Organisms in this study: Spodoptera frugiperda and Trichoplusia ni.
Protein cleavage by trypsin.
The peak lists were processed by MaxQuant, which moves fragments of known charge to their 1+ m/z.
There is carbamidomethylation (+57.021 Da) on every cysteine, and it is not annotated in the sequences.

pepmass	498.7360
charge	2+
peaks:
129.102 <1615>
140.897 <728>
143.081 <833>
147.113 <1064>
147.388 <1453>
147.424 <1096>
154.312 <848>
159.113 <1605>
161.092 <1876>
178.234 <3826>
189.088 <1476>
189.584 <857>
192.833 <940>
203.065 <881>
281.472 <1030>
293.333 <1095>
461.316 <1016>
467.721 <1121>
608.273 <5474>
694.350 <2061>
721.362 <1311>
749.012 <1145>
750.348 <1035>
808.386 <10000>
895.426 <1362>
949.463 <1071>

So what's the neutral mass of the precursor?
From (m/z − 1.00728) × 2 we get 995.457 Da.

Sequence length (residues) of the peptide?
It has 9 residues.

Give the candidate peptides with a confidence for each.
TSSLMNTDK 99%

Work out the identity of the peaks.
808.386 = y7, 608.273 = y5, 161.092 = a2, 129.102 = y1-H2O, 189.088 = b2, 895.426 = y8, 721.362 = y6, 147.113 = y1